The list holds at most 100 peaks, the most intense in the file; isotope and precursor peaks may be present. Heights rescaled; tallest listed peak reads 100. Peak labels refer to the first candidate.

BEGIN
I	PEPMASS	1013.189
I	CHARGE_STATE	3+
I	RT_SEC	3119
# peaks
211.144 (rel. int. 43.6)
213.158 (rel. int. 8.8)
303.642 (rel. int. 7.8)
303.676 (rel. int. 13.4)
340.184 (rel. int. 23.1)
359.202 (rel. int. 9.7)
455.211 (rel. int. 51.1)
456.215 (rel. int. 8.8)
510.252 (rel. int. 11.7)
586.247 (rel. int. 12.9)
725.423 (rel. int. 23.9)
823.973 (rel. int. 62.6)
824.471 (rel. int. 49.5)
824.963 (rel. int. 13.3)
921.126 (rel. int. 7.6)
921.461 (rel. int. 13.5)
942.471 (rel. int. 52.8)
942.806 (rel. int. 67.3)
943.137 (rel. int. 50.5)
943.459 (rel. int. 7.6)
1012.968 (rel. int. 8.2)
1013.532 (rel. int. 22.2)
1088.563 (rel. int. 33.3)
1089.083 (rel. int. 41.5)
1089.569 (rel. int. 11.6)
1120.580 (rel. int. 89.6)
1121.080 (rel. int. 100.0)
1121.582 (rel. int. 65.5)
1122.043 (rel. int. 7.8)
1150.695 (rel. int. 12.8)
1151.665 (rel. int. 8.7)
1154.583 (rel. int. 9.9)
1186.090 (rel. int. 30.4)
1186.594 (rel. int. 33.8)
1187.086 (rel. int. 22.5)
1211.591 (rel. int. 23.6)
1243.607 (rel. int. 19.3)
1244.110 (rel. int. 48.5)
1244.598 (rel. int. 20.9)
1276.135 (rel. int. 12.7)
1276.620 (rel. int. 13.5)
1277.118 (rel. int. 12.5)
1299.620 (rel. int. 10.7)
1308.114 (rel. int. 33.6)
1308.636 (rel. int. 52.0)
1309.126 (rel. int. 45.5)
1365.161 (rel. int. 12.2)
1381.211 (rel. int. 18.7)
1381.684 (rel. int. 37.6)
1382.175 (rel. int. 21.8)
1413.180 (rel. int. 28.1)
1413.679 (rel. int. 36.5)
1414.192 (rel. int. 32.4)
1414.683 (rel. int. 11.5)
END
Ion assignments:
  359.202 y3
  725.423 y7
  1150.695 y11
  823.973 y16(2+)
  1120.580 y21(2+)
  1186.090 y22(2+)
  1243.607 y23(2+)
  1308.114 y24(2+)
  1413.180 y26(2+)
  942.471 y26(3+)
  213.158 b2
  1276.620 b11
  1276.135 y24-CH4SO(2+)
  1299.620 y24-NH3(2+)
  340.184 internal-PIE
  455.211 internal-PIED
  586.247 internal-PIEDM
  456.215 internal-PIED 13C
  824.471 y16(2+) 13C
  942.806 y26(3+) 13C
  943.137 y26(3+) 13C2
  1121.080 y21(2+) 13C
  1121.582 y21(2+) 13C2
  1186.594 y22(2+) 13C
  1187.086 y22(2+) 13C2
  1244.110 y23(2+) 13C
  1413.679 y26(2+) 13C
  1414.192 y26(2+) 13C2
  1414.683 y26(2+) 13C3
Putative peptide: IVPIEDMPYM[Oxidation]ADGRPADVVLNPLGVPSR (0.85) / none of these (0.15)
Mods: oxidation on M10; Theoretical neutral mass: 3036.5413 Da; Intensity explained: 67%; Bonds covered: 10 of 27; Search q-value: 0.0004; Residues the ladder does not order: I1-V2, P3-I4, P8-A11, G13-D17, V18-N21, P22-V25, P26-R28

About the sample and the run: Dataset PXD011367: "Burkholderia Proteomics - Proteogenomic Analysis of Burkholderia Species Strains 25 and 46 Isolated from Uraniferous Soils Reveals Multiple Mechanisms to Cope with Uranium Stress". Biological source: Burkholderia sp. H5.7(2011). Sample details: strain: SRS-46; genome: SAMN08567954; material: cells; treatment: untreated (no uranium); dose: 0 µM uranium; time: 1 day; medium: 4 M medium with 0.04% yeast extract. Peptides were generated by digestion with trypsin. Spectrometer: Q Exactive.